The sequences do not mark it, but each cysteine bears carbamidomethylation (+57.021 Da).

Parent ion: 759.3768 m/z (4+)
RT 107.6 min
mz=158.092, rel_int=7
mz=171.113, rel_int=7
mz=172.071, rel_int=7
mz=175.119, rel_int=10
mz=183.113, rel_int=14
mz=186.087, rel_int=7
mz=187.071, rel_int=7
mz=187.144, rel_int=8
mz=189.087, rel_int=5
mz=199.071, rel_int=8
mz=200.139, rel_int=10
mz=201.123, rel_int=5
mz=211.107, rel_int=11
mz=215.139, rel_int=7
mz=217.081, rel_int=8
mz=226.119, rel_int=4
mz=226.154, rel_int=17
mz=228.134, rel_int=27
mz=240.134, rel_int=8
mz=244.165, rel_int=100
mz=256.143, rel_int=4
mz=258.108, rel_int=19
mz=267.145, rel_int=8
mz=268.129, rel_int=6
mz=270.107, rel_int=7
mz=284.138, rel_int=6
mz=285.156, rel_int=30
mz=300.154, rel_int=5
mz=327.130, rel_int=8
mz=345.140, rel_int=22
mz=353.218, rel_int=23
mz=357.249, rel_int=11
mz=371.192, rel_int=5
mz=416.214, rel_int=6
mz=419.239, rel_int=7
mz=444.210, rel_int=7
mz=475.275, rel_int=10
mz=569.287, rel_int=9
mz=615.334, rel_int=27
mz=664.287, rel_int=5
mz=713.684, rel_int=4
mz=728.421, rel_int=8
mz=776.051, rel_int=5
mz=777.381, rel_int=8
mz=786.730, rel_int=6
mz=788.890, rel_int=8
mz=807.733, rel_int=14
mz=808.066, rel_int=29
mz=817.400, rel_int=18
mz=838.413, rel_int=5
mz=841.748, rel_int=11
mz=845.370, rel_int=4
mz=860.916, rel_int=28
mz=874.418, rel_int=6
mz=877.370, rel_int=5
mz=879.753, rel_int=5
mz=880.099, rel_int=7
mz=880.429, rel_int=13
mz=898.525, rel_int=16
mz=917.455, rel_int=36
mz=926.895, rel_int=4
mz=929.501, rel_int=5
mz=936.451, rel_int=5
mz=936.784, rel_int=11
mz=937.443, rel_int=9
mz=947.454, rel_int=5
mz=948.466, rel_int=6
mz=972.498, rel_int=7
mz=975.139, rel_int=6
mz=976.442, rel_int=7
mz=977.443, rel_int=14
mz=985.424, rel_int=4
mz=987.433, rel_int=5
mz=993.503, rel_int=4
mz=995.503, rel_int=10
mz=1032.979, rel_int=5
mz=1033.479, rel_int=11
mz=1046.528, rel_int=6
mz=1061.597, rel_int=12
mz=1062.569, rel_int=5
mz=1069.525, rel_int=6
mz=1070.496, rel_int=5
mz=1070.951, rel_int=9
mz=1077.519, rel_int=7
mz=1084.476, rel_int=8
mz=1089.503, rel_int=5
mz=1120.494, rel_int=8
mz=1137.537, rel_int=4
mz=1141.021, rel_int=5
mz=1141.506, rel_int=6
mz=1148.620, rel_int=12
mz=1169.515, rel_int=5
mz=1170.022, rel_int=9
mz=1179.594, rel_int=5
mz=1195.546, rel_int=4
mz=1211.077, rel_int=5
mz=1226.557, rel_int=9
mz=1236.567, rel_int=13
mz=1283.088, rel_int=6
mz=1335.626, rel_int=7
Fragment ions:
y(2) +PK: 244.17
y(3) +L: 357.25
y(18)^2: 972.50
y(20)^2 +GH: 1069.53
y(22)^2 +PW: 1211.08
y(22)^3: 807.73
y(24)^3 +DT: 879.75
y(25)^3 +L: 917.46
y(26)^3 +G: 936.45
b(2) +IN: 228.13
b(3) +G: 285.16
b(19)^2: 1033.48
b(24)^2: 1283.09
y(2)-H2O: 226.15
b(2)-NH3: 211.11
b(3)-H2O: 267.15
b(3)-NH3: 268.13
b(8)-NH3: 880.43
b(9)-NH3: 937.44
a(2): 200.14
internal EAV: 300.15
internal PWGHAD: 664.29
y(22)^3 iso1: 808.07
y(26)^3 iso1: 936.78
Interpretation: INGLDTPWGHADAEAVRDM(ox)DADVVLLPK
Reliability: very likely
Close rivals: -
Mods: oxidation on M19; Chemical formula: C132H208N36O44S; Calculated monoisotopic mass: 3033.4866 Da; Precursor error: -2.8 ppm; Backbone bonds with an ion: 10 of 27; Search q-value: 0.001; From protein: Citrate lyase, beta subunit (citE, Q5LXD8); Neutral mass: 3033.478 Da; Order not shown by the fragments: I1-N2, D5-T6, P7-W8, G9-H10, A11-M19, D20-V24, P27-K28
Another precursor seems to contribute: AGELSYGIIPELEK, 2+, precursor 759.90. Ions: b(3) 258.11, b(4) 371.19, y(5) 615.33, y(6) 728.42, y(8) 898.53, y(10) 1148.62

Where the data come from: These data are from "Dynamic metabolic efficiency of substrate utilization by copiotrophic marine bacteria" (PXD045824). Organisms in this study: Alteromonas macleodii and Ruegeria pomeroyi DSS-3. The sample: strain: DSS-3; material: cells; medium: acetate. Enzyme: trypsin. Acquisition was done on Orbitrap Fusion.